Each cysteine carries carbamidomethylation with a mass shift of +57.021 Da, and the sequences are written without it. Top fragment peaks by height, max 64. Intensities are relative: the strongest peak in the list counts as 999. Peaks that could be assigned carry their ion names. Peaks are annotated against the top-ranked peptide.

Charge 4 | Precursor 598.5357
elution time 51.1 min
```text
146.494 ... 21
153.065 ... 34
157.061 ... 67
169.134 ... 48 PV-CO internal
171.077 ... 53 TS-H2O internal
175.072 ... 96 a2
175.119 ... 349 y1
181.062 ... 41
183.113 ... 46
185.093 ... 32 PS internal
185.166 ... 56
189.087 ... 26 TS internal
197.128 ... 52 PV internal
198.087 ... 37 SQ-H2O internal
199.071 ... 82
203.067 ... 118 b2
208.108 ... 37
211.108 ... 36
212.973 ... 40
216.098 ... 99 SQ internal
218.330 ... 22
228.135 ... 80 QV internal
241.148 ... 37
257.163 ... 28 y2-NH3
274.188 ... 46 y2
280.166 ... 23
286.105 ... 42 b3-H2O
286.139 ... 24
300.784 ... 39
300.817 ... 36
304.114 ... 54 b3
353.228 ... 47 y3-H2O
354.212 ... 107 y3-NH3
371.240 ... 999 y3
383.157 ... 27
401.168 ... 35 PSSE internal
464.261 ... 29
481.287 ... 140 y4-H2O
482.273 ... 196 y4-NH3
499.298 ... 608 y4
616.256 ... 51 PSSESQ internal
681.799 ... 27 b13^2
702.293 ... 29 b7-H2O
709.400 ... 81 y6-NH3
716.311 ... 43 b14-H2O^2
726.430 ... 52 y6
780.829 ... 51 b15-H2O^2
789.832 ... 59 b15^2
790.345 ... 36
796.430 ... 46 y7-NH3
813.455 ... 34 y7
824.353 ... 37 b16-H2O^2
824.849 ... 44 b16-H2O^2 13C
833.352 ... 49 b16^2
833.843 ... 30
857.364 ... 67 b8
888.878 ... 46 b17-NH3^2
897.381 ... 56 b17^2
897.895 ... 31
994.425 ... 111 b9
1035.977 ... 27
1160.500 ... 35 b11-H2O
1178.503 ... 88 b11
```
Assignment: SDTSDTLHHPSPSSESQVQPVR
Assignment confidence: 0.99
Error: +1.6 ppm; Matched intensity: 84%; Bond coverage: 13 of 21; Protein: Guanidino acid hydrolase, mitochondrial (Agmat, Q0D2L3); Organism: Rattus norvegicus; Cleavage: one end was not made by the enzyme

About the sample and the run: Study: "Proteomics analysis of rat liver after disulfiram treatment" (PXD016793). The sample was prepared from Rattus norvegicus. Sample details: strain: Sprague-Dawley; material: liver; treatment: disulfiram; dose: 100 mg/kg body weight; medium: standard diet; time: 12 weeks. The protein sample was treated with trypsin for digestion. Mass spectrometer: Q Exactive. Fragmentation method: HCD.